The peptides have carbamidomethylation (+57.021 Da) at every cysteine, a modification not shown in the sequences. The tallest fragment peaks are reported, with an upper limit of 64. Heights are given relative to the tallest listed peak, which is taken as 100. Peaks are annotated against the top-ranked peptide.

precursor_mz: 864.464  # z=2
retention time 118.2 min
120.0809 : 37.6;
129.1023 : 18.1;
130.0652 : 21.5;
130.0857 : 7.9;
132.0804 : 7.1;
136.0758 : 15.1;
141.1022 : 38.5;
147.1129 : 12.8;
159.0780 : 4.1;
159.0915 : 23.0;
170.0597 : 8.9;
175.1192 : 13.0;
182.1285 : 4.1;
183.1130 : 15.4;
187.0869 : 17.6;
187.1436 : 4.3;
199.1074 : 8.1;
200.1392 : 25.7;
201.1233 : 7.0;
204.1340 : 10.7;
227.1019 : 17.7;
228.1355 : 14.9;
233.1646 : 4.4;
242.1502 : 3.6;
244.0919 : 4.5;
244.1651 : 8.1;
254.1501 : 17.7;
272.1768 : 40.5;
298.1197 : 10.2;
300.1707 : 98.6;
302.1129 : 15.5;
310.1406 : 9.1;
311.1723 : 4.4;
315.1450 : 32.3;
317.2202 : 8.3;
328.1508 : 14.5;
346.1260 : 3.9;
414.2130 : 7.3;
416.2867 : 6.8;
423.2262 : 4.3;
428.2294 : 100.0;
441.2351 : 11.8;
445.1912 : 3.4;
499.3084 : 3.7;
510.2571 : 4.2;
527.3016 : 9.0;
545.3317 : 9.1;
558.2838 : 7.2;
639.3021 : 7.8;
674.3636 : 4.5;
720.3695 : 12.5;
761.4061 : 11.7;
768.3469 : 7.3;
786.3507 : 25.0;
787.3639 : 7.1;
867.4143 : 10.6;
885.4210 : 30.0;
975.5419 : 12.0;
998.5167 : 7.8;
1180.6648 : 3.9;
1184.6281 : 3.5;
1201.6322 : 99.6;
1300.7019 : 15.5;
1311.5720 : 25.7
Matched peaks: 147.1129: y(1) +K | 204.1340: y(2) +G | 317.2202: y(3) +L | 416.2867: y(4) +V | 545.3317: y(5) +E | 761.4061: y(7) +SE | 975.5419: y(9) +TL | 1201.6322: y(11) +PE | 1300.7019: y(12) +V | 300.1707: b(2) +LW | 428.2294: b(3) +Q | 527.3016: b(4) +V | 129.1023: y(1)-H2O | 130.0857: y(1)-NH3 | 272.1768: a(2) | 183.1130: int LS-H2O | 199.1074: int PE-CO | 200.1392: int QV-CO | 201.1233: int LS | 227.1019: int PE | 228.1355: int QV | 310.1406: int PET-H2O | 315.1450: int WQ | 328.1508: int PET | 346.1260: int SEE | 414.2130: int WQV | 441.2351: int PETL | 445.1912: int SEEV | 159.0915: imm. W
Proposed peptide: LWQVPETLSEEVLGK (99%)
Modified residues: none | Formula: C79H126N18O25 | Calculated monoisotopic mass: 1726.9142 Da | Matched intensity: 62% | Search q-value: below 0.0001 | Observed mass: 1726.913 Da | Order taken from the database: L1-W2, P5-E6, T7-L8, S9-E10

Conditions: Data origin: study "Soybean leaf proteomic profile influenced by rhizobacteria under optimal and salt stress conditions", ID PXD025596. The sample material stems from Glycine max. The sample was digested using trypsin. Run on Q Exactive HF.